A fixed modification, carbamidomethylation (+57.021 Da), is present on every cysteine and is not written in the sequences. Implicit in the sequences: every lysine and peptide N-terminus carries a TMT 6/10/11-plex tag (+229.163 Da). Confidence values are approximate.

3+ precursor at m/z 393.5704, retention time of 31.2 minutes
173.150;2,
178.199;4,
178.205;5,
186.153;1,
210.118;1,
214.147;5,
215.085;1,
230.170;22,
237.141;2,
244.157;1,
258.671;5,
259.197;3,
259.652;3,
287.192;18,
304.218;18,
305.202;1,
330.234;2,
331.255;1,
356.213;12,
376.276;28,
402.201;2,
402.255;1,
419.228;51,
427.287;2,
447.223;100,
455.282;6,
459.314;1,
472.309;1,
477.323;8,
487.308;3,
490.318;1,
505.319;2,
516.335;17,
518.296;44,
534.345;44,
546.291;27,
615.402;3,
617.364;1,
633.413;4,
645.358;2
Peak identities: y1 +K = 376.276, y2 +T = 477.323, y3 +G = 534.345, y4 +V = 633.413, b1 +G = 287.192, b2 +C = 447.223, b3 +V = 546.291, b4 +V = 645.358, y2-H2O = 459.314, y3-H2O = 516.335, y3-H2O++ = 258.671, y4-H2O = 615.402, a1 = 259.197, a2 = 419.228, a3 = 518.296, a4 = 617.364, whole tag = 230.170
Candidate: GCVVGTK
Reliability: 0.99
Other possibilities: none
Mods: only the fixed ones
Formula: C45[13C]8H93N11[15N]2O14S
Precursor mass error: -0.1 ppm
Cleavages seen: 6 of 6

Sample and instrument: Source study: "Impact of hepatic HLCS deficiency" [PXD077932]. The sample material stems from Mus musculus. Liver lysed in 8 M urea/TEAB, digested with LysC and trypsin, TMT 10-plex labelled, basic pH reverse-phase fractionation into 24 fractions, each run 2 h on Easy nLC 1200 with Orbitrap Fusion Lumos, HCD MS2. Conditions of this sample: run type: fraction series; material: liver; genotype: Hlcs floxed; time: 24 h fasted; tmt mix: eGFP-injected control and iCre-injected Hlcs liver knockout; fraction: 6. Digested with trypsin. Tandem mass spectra were obtained on Orbitrap Fusion Lumos by means of HCD fragmentation.